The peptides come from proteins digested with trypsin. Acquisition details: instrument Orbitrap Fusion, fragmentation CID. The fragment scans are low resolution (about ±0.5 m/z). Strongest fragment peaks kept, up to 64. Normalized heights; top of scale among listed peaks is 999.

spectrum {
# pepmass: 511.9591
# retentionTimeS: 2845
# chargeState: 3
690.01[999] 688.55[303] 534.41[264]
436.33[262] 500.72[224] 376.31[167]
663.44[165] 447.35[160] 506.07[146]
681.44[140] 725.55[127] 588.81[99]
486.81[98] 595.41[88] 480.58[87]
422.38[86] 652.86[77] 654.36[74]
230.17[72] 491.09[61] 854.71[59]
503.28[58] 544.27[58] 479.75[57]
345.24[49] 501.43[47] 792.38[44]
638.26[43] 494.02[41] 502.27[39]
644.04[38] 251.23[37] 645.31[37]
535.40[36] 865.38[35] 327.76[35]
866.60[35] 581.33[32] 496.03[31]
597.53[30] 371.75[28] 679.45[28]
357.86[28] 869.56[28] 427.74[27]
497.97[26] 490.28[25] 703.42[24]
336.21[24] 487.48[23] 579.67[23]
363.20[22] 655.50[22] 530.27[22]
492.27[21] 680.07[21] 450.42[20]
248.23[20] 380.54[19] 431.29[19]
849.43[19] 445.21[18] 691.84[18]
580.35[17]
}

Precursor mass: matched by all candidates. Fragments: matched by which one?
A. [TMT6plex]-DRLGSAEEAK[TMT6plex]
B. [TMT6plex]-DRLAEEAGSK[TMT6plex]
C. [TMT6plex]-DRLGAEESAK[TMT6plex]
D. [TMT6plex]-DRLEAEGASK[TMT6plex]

[TMT6plex]-DRLGAEESAK[TMT6plex], choice C.

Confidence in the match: 0.99
Peaks accounted for: b1 (345.24) | b5++ (371.75) | y1 (376.31) | b6++ (436.33) | y2 (447.35) | b7++ (500.72) | b2 (501.43) | parent-H2O+++ (506.07) | y3 (534.41) | y3 isotope (535.40) | y9++ (595.41) | y4 (663.44) | y5 (792.38)